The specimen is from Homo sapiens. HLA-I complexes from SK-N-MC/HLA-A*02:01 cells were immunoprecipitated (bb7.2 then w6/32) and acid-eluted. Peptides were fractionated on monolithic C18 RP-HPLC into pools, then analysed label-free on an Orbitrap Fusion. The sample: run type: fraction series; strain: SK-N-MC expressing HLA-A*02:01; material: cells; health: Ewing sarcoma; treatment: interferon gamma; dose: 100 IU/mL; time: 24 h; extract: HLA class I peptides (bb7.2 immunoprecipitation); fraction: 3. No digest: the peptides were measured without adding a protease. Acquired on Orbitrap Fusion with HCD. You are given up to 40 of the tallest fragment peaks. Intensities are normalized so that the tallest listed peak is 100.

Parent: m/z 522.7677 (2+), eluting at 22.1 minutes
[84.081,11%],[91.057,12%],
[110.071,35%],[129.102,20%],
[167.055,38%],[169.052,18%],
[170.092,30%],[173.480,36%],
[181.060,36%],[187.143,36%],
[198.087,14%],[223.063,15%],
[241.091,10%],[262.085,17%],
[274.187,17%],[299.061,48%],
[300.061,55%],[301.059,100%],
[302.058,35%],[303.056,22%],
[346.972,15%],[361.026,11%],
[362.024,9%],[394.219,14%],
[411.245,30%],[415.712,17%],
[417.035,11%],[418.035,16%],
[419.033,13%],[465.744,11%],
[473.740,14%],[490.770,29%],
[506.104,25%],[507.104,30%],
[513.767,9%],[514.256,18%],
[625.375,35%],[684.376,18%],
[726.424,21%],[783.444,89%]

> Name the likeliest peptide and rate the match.
NM[Oxidation]GTTLHRV [high, 99%]

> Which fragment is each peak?
m/z 274.19: y2
m/z 411.25: y3
m/z 625.38: y5
m/z 726.42: y6
m/z 783.44: y7
m/z 465.74: y8^2+
m/z 262.09: b2
m/z 394.22: y3-17
m/z 198.09: b2-64
m/z 514.26: prec-17^2+
m/z 110.07: imm. H

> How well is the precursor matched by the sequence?
Theoretical m/z 522.7664; mass error +2.5 ppm.

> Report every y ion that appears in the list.
y2, y3, y5, y6, y7 and y8.

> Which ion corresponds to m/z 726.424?
m/z 726.424 represents y6, namely the last 6 residues (TTLHRV), charge 1+.

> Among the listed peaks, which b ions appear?
b2.